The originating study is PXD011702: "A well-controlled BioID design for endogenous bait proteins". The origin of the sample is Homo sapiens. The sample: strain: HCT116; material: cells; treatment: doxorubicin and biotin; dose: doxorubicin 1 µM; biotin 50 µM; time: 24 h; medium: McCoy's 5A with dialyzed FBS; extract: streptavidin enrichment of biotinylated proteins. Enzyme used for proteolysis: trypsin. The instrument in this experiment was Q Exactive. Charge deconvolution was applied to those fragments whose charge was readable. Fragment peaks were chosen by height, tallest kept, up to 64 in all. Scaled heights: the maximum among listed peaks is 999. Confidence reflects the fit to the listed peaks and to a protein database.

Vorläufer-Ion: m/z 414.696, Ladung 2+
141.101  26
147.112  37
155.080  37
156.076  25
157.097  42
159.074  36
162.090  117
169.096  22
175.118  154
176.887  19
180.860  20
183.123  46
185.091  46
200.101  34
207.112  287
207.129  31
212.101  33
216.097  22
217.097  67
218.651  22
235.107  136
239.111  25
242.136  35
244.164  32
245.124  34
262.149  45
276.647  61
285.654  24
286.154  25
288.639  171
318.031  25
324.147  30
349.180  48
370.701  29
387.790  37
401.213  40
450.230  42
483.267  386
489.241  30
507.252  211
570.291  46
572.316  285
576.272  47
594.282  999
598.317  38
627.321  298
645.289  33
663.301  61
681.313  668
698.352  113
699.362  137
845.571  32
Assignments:
mz,ion
175.118,y1
262.149,y2
349.180,y3
450.230,y4
507.252,y5
594.282,y6
681.313,y7
235.107,b2
245.124,y2-NH3
489.241,y5-H2O
576.272,y6-H2O
288.639,y6-H2O++
663.301,y7-H2O
217.097,b2-H2O
207.112,a2
159.074,internal GT
Match: FSSGTSSR - 0.99
Mods: none | Matched intensity: 57% | Bonds covered: 7 of 7 | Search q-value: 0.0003 | Organism: Homo sapiens | Specificity: one end was not made by the enzyme | Order not shown by the fragments: none